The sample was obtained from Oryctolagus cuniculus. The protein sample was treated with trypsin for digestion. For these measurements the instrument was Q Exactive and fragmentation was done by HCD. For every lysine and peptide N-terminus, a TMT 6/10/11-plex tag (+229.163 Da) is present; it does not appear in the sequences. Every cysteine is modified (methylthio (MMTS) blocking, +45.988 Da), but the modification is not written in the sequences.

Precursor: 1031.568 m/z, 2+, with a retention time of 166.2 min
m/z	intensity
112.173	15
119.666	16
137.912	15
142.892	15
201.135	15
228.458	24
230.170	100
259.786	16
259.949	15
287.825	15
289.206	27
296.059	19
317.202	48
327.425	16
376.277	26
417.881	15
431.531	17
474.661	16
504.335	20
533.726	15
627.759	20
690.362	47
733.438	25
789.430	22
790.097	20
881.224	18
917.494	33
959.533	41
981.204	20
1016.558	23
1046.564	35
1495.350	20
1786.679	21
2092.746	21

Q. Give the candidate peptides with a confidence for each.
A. SPFEVQVSPEAGTQK, 99%

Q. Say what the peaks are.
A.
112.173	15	n/a
119.666	16	n/a
137.912	15	n/a
142.892	15	n/a
201.135	15	n/a
228.458	24	n/a
230.170	100	tag ion
259.786	16	n/a
259.949	15	n/a
287.825	15	n/a
289.206	27	a1
296.059	19	n/a
317.202	48	b1
327.425	16	n/a
376.277	26	y1
417.881	15	n/a
431.531	17	n/a
474.661	16	n/a
504.335	20	y2
533.726	15	n/a
627.759	20	n/a
690.362	47	b4
733.438	25	y5
789.430	22	b5
790.097	20	n/a
881.224	18	n/a
917.494	33	b6
959.533	41	y7
981.204	20	n/a
1016.558	23	b7
1046.564	35	y8
1495.350	20	n/a
1786.679	21	n/a
2092.746	21	n/a

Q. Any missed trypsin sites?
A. There are none.

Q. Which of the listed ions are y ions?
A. y1, y2, y5, y7 and y8.

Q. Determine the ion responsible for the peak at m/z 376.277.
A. m/z 376.277 is y1: the last residue (K), charge 1+.